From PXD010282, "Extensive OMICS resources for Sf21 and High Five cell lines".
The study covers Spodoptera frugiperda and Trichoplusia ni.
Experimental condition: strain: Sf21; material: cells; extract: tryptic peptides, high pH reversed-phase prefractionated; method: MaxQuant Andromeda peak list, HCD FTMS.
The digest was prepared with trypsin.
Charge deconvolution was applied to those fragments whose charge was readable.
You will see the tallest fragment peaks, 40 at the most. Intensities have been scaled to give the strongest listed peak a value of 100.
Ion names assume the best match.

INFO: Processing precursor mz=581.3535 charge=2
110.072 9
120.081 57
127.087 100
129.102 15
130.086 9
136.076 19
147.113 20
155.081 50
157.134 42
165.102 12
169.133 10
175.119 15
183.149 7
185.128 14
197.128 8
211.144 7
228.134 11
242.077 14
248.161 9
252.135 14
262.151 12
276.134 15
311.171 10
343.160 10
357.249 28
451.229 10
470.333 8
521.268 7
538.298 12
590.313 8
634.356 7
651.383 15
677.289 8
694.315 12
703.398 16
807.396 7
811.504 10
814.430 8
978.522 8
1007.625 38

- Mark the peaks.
  147.113	y1
357.249	y3
470.333	y4
811.504	y7
1007.625	y9
155.081	b2
252.135	b3
129.102	y1-18
130.086	y1-17
127.087	a2
169.133	internal PV-28
183.149	internal LP-28
197.128	internal PV
211.144	internal LP
228.134	internal NL
311.171	internal PVN
538.298	internal PVNLN
651.383	internal PVNLNL

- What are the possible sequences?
  GPPVNLNLPIK
Probability: 0.99

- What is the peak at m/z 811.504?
  The m/z 811.504 peak is y7, meaning the last 7 residues (NLNLPIK), charge 1+.

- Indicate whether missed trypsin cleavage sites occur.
  Count: 0.